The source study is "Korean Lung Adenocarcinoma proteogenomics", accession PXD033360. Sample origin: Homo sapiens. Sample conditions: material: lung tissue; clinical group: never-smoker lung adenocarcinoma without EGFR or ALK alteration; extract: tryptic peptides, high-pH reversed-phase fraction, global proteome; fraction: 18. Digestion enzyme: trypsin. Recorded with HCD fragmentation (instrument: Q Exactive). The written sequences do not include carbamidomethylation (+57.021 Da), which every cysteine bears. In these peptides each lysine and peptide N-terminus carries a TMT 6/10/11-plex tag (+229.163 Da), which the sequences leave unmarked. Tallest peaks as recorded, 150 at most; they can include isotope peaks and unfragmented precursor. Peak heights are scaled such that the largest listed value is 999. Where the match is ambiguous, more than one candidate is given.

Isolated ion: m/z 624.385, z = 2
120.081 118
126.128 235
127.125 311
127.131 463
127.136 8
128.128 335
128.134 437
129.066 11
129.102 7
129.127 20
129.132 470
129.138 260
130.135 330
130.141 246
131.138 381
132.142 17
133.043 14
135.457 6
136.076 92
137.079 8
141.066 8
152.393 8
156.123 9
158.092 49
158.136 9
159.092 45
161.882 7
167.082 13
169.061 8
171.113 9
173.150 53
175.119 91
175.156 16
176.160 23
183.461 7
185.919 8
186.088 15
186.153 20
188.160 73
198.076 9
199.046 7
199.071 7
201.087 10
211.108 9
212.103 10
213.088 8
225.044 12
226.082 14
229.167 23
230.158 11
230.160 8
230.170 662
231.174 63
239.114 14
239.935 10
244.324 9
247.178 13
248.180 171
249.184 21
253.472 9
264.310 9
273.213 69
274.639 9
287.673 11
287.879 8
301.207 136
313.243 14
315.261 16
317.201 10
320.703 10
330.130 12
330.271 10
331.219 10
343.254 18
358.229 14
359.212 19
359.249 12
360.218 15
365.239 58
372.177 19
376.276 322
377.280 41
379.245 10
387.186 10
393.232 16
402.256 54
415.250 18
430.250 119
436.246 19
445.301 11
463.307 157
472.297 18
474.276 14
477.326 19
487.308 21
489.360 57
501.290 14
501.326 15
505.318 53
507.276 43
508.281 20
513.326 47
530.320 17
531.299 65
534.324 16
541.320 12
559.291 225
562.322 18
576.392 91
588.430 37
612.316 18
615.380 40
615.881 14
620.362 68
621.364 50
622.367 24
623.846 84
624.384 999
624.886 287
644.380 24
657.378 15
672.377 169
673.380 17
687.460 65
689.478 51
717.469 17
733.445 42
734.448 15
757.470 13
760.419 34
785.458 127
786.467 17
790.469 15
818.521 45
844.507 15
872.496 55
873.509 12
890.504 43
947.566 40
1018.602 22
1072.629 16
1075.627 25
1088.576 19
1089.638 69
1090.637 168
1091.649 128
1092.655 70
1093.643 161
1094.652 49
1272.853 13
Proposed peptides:
#1 AEELLSK (0.50)
#2 AEEILSK (0.50)
Assignments for the first candidate: y1+ +K at 376.276 | y2+ +S at 463.307 | y3+ +L at 576.392 | y4+ +L at 689.478 | y5+ +E at 818.521 | y6+ +E at 947.566 | b1+ +A at 301.207 | b2+ +E at 430.250 | b3+ +E at 559.291 | b4+ +L at 672.377 | b5+ +L at 785.458 | b6+ +S at 872.496 | y1-NH3+ at 359.249 | y2-H2O+ at 445.301 | a1+ at 273.213 | a2+ at 402.256 | a3+ at 531.299 | a4+ at 644.380 | a5+ at 757.470 | p-H2O++ at 615.380 | p++ at 624.384 | int. EEL at 372.177 | intact tag at 230.170 | tag reporter at 126.128 | tag reporter at 127.125 | tag reporter at 127.131 | tag reporter at 127.136 | tag reporter at 128.128 | tag reporter at 128.134 | tag reporter at 129.127 | tag reporter at 129.132 | tag reporter at 129.138 | tag reporter at 130.135 | tag reporter at 130.141 | tag reporter at 131.138 | tag reporter M+1 at 132.142 | intact tag M+1 at 231.174 | y1+ M+1 at 377.280 | p-H2O++ M+1 at 615.881 | p++ M+1 at 624.886 | b4+ M+1 at 673.380 | b5+ M+1 at 786.467